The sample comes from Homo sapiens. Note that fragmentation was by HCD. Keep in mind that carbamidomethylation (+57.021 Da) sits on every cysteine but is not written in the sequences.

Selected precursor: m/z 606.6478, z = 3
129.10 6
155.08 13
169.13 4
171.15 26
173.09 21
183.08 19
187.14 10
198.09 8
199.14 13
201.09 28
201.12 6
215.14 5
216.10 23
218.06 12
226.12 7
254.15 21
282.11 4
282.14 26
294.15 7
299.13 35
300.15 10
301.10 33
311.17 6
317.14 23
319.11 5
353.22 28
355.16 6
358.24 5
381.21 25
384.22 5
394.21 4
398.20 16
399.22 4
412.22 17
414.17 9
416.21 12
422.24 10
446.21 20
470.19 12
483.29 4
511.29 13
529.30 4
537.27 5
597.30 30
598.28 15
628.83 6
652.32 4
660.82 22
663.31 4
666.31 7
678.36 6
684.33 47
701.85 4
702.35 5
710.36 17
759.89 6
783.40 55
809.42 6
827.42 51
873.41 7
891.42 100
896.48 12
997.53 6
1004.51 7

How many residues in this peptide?
A total of 16 residues.

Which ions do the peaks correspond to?
294.15 → y2 +M(ox)K
422.24 → y3 +K
537.27 → y4 +D
666.31 → y5 +E
891.42 → y7 +PQ
446.21 → y7^2
1004.51 → y8 +I
660.82 → y11^2 +TNT
710.36 → y12^2 +V
759.89 → y13^2 +V
201.09 → b2 +EA
300.15 → b3 +V
399.22 → b4 +V
129.10 → y1-H2O
358.24 → y3-CH4SO
827.42 → y7-CH4SO
873.41 → y7-H2O
652.32 → y11-NH3^2
678.36 → y12-CH4SO^2
701.85 → y12-NH3^2
183.08 → b2-H2O
282.14 → b3-H2O
381.21 → b4-H2O
173.09 → a2
171.15 → int VV-CO
187.14 → int TI-CO
198.09 → int TN-H2O
199.14 → int VV
201.12 → int VT
215.14 → int TI
216.10 → int TN
226.12 → int PQ
299.13 → int TNT-H2O
317.14 → int TNT
355.16 → int PQE
416.21 → int VTNT
470.19 → int PQED
598.28 → int PQEDK
702.35 → y12-NH3^2 13C

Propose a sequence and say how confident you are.
#1 EAVVVTNTIPQEDKM(ox)K (99%)

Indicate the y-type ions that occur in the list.
y2, y3, y4, y5, y7, y8, y11, y12 and y13.